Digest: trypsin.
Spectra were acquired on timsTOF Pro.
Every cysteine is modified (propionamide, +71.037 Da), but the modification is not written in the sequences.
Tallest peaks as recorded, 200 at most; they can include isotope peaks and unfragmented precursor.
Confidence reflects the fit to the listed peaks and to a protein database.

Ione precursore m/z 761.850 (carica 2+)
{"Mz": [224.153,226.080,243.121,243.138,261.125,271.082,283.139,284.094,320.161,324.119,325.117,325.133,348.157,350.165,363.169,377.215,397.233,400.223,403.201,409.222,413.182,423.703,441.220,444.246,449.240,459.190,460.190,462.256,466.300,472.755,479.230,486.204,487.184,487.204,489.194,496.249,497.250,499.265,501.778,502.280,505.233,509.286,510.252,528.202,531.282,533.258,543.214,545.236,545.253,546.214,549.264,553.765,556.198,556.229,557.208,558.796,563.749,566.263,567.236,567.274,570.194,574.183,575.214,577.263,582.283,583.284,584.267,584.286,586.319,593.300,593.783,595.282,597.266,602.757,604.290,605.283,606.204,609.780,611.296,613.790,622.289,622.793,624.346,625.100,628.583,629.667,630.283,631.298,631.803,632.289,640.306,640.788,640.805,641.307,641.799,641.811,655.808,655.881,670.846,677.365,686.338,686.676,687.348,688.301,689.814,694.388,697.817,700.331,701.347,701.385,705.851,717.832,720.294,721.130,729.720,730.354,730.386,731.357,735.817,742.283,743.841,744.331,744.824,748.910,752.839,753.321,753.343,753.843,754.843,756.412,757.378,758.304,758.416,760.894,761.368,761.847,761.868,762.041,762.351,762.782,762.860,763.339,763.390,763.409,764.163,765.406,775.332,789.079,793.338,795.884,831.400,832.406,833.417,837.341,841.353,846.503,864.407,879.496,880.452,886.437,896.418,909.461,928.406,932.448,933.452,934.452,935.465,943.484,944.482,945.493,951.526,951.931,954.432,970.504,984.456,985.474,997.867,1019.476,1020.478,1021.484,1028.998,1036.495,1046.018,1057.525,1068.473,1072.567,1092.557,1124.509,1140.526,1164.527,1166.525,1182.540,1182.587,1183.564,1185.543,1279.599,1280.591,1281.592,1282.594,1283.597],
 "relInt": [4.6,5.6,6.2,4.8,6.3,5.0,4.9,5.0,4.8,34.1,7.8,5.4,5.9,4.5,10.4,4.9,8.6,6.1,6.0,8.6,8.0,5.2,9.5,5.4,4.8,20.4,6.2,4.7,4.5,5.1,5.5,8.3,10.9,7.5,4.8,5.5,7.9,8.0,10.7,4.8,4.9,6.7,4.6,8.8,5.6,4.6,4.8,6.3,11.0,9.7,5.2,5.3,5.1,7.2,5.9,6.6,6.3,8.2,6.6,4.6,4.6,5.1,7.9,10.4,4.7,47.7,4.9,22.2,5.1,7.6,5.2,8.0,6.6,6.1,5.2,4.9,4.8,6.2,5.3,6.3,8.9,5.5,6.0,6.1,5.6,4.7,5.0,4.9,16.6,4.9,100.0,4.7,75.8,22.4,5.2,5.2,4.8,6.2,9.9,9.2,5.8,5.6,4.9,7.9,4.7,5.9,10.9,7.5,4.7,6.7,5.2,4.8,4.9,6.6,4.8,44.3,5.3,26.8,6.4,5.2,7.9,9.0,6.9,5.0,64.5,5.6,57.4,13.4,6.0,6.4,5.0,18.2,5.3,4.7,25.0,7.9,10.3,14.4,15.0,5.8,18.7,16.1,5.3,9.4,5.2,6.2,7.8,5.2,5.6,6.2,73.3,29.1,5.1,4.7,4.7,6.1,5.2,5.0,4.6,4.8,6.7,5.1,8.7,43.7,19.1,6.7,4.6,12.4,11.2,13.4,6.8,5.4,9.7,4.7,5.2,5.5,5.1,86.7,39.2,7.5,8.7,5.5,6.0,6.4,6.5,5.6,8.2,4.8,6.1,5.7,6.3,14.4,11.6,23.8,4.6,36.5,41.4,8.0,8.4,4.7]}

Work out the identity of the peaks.
y3 +FSR at 409.222, y4 +S at 496.249, y5 +S at 583.284, y6 +F at 730.354, y7 +T at 831.400, y8 +T at 932.448, y9 +S at 1019.476, y10 +Y at 1182.540, y11 +P at 1279.599, y11++ at 640.306, y12++ +D at 697.817, b7 at 793.338, y4-NH3 at 479.230, y5-NH3 at 566.263, y10-H2O at 1164.527, y11-H2O++ at 631.298, b2-H2O at 226.080, b3-NH3 at 324.119, b4-H2O at 486.204, b4-NH3 at 487.184, b7-H2O at 775.332, precursor-H2O++ at 752.839, precursor++ at 761.847, int PY at 261.125, int PYS at 348.157, y5 iso1 at 584.286, y11++ iso1 at 640.805, y11++ iso2 at 641.307, y11++ iso3 at 641.811, y6 iso1 at 731.357, precursor-H2O++ iso1 at 753.343, precursor-H2O++ iso2 at 753.843, y7 iso1 at 832.406, y8 iso1 at 933.452, y8 iso2 at 934.452, y9 iso1 at 1020.478, y9 iso2 at 1021.484

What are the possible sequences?
QDPYSTTFSSFSR
Confidence: secure, 99%
Next best: none